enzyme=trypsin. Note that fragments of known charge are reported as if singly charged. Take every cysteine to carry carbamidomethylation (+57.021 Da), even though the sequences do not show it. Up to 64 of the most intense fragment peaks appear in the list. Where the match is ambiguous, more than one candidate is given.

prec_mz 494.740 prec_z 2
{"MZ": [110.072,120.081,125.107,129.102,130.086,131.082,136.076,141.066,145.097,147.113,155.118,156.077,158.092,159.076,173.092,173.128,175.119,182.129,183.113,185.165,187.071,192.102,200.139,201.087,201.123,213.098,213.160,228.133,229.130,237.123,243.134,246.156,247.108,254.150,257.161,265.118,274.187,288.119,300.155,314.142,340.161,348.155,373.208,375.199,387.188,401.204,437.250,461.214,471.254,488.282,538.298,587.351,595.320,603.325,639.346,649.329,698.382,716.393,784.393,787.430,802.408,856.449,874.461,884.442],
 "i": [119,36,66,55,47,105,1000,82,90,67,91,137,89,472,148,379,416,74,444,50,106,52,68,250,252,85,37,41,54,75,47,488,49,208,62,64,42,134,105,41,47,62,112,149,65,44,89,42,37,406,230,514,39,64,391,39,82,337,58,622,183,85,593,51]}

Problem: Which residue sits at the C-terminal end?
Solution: Arginine (R)

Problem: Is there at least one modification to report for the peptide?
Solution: No, none.

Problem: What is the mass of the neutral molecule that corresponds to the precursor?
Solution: With 1.00728 as the proton mass, (m/z − 1.00728) × 2 = 987.465 Da.

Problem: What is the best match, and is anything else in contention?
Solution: {"DAYTTYVR": 0.99}

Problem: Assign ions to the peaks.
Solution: 175.119 -> y1 | 274.187 -> y2 | 437.250 -> y3 | 538.298 -> y4 | 639.346 -> y5 | 802.408 -> y6 | 187.071 -> b2 | 158.092 -> y1-17 | 257.161 -> y2-17 | 784.393 -> y6-18 | 159.076 -> a2 | 136.076 -> imm. Y

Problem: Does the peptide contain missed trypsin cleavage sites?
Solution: Missed sites: 0.

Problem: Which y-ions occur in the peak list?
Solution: y1, y2, y3, y4, y5 and y6.

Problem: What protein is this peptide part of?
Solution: ATP-dependent RNA helicase (SFRICE_012483, A0A2H1WR84, Spodoptera frugiperda), residues 544 to 551 (not unique: other genes encoding it, 1).

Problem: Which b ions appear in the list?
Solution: b2.